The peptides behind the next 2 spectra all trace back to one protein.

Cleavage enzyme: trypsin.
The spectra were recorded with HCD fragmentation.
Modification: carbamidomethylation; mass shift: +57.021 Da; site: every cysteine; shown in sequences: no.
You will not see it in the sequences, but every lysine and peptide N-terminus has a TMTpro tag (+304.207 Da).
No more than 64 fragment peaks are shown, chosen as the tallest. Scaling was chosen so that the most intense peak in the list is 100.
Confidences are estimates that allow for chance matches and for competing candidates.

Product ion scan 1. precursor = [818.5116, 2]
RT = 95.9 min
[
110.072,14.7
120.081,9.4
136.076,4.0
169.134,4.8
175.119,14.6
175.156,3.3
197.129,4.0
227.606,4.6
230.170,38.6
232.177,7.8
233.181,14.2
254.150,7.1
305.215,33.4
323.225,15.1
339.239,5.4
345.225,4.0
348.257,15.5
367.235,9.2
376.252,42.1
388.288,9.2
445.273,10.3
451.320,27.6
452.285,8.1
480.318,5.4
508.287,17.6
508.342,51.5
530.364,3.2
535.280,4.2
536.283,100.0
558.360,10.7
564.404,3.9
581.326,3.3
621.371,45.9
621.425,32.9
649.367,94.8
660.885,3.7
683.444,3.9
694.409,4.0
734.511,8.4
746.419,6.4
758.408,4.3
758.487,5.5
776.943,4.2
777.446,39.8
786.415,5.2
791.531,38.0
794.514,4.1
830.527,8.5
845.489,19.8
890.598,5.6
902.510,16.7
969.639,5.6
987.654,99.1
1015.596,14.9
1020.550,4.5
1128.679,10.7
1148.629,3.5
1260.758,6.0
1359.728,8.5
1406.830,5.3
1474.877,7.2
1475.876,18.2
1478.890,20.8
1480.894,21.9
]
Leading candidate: ACIPVGLLGK
Posterior probability: 0.99
Competing matches: none
Peak annotations:
[
110.072,14.7 = none
120.081,9.4 = none
136.076,4.0 = none
169.134,4.8 = internal PV-CO
175.119,14.6 = none
175.156,3.3 = none
197.129,4.0 = internal PV
227.606,4.6 = none
230.170,38.6 = none
232.177,7.8 = none
233.181,14.2 = none
254.150,7.1 = internal PVG
305.215,33.4 = cleaved tag
323.225,15.1 = none
339.239,5.4 = none
345.225,4.0 = none
348.257,15.5 = a1
367.235,9.2 = internal IPVG
376.252,42.1 = b1
388.288,9.2 = none
445.273,10.3 = none
451.320,27.6 = y1
452.285,8.1 = none
480.318,5.4 = internal PVGLL
508.287,17.6 = a2
508.342,51.5 = y2
530.364,3.2 = none
535.280,4.2 = none
536.283,100.0 = b2
558.360,10.7 = none
564.404,3.9 = none
581.326,3.3 = none
621.371,45.9 = a3
621.425,32.9 = y3
649.367,94.8 = b3
660.885,3.7 = none
683.444,3.9 = none
694.409,4.0 = none
734.511,8.4 = y4
746.419,6.4 = b4
758.408,4.3 = none
758.487,5.5 = none
776.943,4.2 = none
777.446,39.8 = none
786.415,5.2 = none
791.531,38.0 = y5
794.514,4.1 = none
830.527,8.5 = none
845.489,19.8 = b5
890.598,5.6 = y6
902.510,16.7 = b6
969.639,5.6 = none
987.654,99.1 = y7
1015.596,14.9 = b7
1020.550,4.5 = none
1128.679,10.7 = b8
1148.629,3.5 = none
1260.758,6.0 = y9
1359.728,8.5 = none
1406.830,5.3 = none
1474.877,7.2 = none
1475.876,18.2 = none
1478.890,20.8 = none
1480.894,21.9 = none
]

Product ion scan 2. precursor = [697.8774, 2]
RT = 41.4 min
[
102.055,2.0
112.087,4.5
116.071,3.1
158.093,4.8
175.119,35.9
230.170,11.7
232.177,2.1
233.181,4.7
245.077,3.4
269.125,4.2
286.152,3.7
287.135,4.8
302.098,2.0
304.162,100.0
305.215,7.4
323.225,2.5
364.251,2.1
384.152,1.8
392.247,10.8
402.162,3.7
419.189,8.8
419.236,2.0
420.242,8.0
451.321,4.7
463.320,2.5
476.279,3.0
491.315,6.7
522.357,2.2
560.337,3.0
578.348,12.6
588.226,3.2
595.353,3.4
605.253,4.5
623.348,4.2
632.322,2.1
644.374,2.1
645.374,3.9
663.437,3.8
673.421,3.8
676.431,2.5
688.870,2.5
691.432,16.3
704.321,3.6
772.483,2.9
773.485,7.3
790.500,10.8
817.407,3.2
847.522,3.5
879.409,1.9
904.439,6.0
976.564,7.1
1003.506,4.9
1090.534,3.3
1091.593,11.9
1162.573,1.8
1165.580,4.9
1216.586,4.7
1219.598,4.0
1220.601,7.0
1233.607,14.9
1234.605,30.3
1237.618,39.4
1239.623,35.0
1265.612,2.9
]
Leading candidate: SVSLVGEDER
Posterior probability: 0.99
Competing matches: none
Peak annotations:
[
102.055,2.0 = imm E
112.087,4.5 = imm R-NH3
116.071,3.1 = none
158.093,4.8 = y1-NH3
175.119,35.9 = y1
230.170,11.7 = none
232.177,2.1 = none
233.181,4.7 = none
245.077,3.4 = internal ED
269.125,4.2 = none
286.152,3.7 = y2-H2O
287.135,4.8 = y2-NH3
302.098,2.0 = internal GED
304.162,100.0 = y2
305.215,7.4 = cleaved tag
323.225,2.5 = none
364.251,2.1 = a1
384.152,1.8 = none
392.247,10.8 = b1
402.162,3.7 = y3-NH3
419.189,8.8 = y3
419.236,2.0 = none
420.242,8.0 = none
451.321,4.7 = none
463.320,2.5 = a2
476.279,3.0 = none
491.315,6.7 = b2
522.357,2.2 = none
560.337,3.0 = b3-H2O
578.348,12.6 = b3
588.226,3.2 = y5-NH3
595.353,3.4 = none
605.253,4.5 = y5
623.348,4.2 = none
632.322,2.1 = none
644.374,2.1 = none
645.374,3.9 = none
663.437,3.8 = a4
673.421,3.8 = b4-H2O
676.431,2.5 = none
688.870,2.5 = precursor-H2O++
691.432,16.3 = b4
704.321,3.6 = y6
772.483,2.9 = b5-H2O
773.485,7.3 = none
790.500,10.8 = b5
817.407,3.2 = y7
847.522,3.5 = b6
879.409,1.9 = none
904.439,6.0 = y8
976.564,7.1 = b7
1003.506,4.9 = y9
1090.534,3.3 = none
1091.593,11.9 = b8
1162.573,1.8 = none
1165.580,4.9 = none
1216.586,4.7 = none
1219.598,4.0 = none
1220.601,7.0 = none
1233.607,14.9 = none
1234.605,30.3 = none
1237.618,39.4 = none
1239.623,35.0 = none
1265.612,2.9 = none
]

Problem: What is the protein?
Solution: Probable ATP-dependent RNA helicase DDX27 (DDX27, Q96GQ7, Homo sapiens).

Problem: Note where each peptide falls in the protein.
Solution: ACIPVGLLGK (216-225), SVSLVGEDER (532-541).

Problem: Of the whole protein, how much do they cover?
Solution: 3% coverage, from 20 of 765 residues.